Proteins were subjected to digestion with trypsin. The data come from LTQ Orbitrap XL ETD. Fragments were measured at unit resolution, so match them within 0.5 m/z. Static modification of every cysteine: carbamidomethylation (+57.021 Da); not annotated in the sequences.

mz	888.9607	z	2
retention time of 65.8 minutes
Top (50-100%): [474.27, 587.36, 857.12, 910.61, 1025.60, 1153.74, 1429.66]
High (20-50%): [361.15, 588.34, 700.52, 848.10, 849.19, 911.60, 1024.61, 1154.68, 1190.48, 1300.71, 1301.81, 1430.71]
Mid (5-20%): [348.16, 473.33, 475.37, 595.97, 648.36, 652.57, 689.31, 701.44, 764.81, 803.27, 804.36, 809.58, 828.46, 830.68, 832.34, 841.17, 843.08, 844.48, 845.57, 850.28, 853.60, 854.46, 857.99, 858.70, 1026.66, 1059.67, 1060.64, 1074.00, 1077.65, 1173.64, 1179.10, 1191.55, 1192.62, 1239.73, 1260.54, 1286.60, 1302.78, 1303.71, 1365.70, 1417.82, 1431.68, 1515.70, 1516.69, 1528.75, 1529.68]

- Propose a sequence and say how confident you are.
  M(ox)TVEM(ox)ENPLILLVDK
Match confidence: very high

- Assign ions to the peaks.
  348.16 is b3, 361.15 is y3, 474.27 is y4, 475.37 is y4 isotope, 587.36 is y5, 588.34 is y5 isotope, 700.52 is y6, 764.81 is y13++, 910.61 is y8, 911.60 is y8 isotope, 1024.61 is y9, 1153.74 is y10, 1154.68 is y10 isotope, 1190.48 is b10, 1191.55 is b10 isotope, 1286.60 is b11-NH3, 1300.71 is y11, 1301.81 is y11 isotope, 1303.71 is b11, 1429.66 is y12, 1430.71 is y12 isotope, 1515.70 is b13, 1516.69 is b13 isotope, 1528.75 is y13

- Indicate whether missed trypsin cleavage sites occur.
  Count: 0.

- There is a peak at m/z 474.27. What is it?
  Peak m/z 474.27 -> y4: the last 4 residues (LVDK), charge 1+.

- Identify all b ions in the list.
  b3, b10, b11 and b13.

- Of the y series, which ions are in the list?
  y3, y4, y5, y6, y8, y9, y10, y11, y12 and y13.